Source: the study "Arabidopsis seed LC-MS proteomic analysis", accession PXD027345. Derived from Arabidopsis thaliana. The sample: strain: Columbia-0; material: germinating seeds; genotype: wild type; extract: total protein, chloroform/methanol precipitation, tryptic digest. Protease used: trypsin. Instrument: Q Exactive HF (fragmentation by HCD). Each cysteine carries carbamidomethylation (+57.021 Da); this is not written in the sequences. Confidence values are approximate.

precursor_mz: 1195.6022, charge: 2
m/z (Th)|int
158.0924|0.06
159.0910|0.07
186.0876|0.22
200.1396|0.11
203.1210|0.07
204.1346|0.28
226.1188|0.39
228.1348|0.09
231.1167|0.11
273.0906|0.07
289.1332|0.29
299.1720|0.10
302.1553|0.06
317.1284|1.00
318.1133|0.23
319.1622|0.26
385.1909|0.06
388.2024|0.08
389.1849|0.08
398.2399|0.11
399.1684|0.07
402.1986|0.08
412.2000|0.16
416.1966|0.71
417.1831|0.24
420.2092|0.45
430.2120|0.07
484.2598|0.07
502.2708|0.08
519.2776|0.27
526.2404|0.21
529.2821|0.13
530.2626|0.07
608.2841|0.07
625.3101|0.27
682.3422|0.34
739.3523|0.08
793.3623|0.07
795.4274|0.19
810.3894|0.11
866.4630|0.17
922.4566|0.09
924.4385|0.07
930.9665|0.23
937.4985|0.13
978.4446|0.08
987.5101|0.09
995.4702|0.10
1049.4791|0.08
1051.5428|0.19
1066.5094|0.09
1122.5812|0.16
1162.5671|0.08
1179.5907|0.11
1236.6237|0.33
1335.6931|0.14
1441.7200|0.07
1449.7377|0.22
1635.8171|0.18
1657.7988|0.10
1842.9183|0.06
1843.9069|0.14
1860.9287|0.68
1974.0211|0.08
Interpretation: NAMVLPQWNVNANAALYVTN(deam)GK as its M+1 isotope
Confidence: good, 90%
PTMs: deamidation on N20 | Molecular formula: C106H165N29O32S | Explained intensity: 79% | Bonds covered: 18 of 21 | From protein: 12S seed storage protein CRB (CRB, P15456) | Protein positions: 326-347 | Species: Arabidopsis thaliana | Observed mass: 2389.190 Da (M+1 peak)
Interpreted peaks: 158.0924 -> a2 | 159.0910 -> Imm-W | 186.0876 -> b2 | 203.1210 -> int MV-CO | 204.1346 -> y2 | 226.1188 -> int PQ | 231.1167 -> int MV | 289.1332 -> a3 | 302.1553 -> int AMV | 317.1284 -> b3 | 319.1622 -> y3 | 388.2024 -> a4 | 399.1684 -> b4-NH3 | 402.1986 -> y4-H2O | 412.2000 -> int PQW | 416.1966 -> b4 | 420.2092 -> y4 | 519.2776 -> y5 | 526.2404 -> int PQWN | 529.2821 -> b5 | 625.3101 -> int PQWNV | 682.3422 -> y6 | 739.3523 -> int PQWNVN | 795.4274 -> y7 | 866.4630 -> y8 | 922.4566 -> b8-H2O | 930.9665 -> y17^2 | 937.4985 -> y9 | 987.5101 -> y18^2 | 1051.5428 -> y10 | 1122.5812 -> y11 | 1236.6237 -> y12 | 1335.6931 -> y13 | 1449.7377 -> y14 | 1635.8171 -> y15 | 1842.9183 -> y17-H2O | 1843.9069 -> y17-NH3 | 1860.9287 -> y17 | 1974.0211 -> y18